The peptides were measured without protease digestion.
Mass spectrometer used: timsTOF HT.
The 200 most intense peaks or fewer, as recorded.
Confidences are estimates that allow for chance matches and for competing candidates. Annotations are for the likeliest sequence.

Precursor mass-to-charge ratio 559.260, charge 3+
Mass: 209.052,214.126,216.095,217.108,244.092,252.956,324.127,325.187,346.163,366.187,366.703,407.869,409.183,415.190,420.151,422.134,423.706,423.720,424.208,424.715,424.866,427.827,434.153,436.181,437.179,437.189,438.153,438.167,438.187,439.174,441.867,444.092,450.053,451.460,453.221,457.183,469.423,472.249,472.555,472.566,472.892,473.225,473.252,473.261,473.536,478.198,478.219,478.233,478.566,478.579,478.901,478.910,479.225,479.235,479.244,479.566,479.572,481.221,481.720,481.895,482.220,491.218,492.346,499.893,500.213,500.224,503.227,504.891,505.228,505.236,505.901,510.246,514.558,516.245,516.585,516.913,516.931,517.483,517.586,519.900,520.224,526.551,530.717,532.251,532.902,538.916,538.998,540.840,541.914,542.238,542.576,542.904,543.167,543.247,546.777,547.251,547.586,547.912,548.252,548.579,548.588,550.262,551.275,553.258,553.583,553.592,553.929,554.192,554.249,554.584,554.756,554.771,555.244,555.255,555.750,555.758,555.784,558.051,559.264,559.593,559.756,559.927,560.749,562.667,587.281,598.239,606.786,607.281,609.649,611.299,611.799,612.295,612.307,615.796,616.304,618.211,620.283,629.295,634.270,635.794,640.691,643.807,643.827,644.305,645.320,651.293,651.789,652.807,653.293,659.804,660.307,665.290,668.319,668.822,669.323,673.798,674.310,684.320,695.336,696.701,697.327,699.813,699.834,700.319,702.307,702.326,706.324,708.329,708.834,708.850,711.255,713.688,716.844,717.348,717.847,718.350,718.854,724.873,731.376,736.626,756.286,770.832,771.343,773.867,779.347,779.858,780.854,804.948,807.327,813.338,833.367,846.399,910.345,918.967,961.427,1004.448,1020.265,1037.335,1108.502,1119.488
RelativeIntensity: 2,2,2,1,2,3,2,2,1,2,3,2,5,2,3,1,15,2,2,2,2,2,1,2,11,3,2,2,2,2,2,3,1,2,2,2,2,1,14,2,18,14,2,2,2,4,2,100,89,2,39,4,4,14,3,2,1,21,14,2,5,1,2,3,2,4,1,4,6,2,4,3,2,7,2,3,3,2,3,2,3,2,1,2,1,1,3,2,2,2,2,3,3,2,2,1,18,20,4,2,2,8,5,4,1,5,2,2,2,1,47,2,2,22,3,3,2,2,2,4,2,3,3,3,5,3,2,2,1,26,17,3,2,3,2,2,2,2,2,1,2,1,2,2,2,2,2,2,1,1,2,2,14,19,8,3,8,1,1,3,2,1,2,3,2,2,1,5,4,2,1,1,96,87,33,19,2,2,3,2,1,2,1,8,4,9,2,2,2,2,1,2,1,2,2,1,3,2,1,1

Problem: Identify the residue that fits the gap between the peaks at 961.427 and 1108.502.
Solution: Measured gap 147.075 versus residue mass 147.068: a match to phenylalanine (F).

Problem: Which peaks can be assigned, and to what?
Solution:
* 216.10 = a2
* 244.09 = b2
* 325.19 = internal PNL
* 366.19 = y6²⁺
* 415.19 = y7-NH3²⁺
* 423.71 = y7²⁺
* 424.21 = y7²⁺ isotope
* 437.18 = b4-H2O
* 438.17 = b4-NH3
* 478.23 = y12³⁺
* 478.57 = y12³⁺ isotope
* 478.90 = y12³⁺ 2nd isotope
* 479.24 = y12³⁺ 3rd isotope
* 481.22 = y8²⁺
* 481.72 = y8²⁺ isotope
* 482.22 = y8²⁺ 2nd isotope
* 516.25 = y13³⁺
* 542.24 = b9-H2O²⁺
* 550.26 = b5-H2O
* 553.26 = prec-H2O³⁺
* 553.59 = prec-NH3³⁺
* 553.93 = prec-NH3³⁺ isotope
* 554.76 = y9²⁺
* 555.26 = y9²⁺ isotope
* 555.76 = y9²⁺ 2nd isotope
* 587.28 = internal PNLFD
* 611.30 = y10²⁺
* 611.80 = y10²⁺ isotope
* 612.30 = y10²⁺ 2nd isotope
* 612.31 = y10²⁺ 2nd isotope
* 659.80 = y11-NH3²⁺
* 660.31 = y11-NH3²⁺ isotope
* 668.32 = y11²⁺
* 668.82 = y11²⁺ isotope
* 669.32 = y11²⁺ 2nd isotope
* 697.33 = b6-H2O
* 702.31 = internal PNLFDD
* 708.33 = y12-NH3²⁺
* 708.83 = y12-NH3²⁺ isotope
* 716.84 = y12²⁺
* 717.35 = y12²⁺ isotope
* 717.85 = y12²⁺ 2nd isotope
* 718.35 = y12²⁺ 3rd isotope
* 731.38 = y6
* 773.87 = y13²⁺
* 813.34 = b7-NH3
* 846.40 = y7
* 961.43 = y8
* 1108.50 = y9

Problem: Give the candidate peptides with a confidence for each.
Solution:
  ENPNLFDDRENKGQ | 99%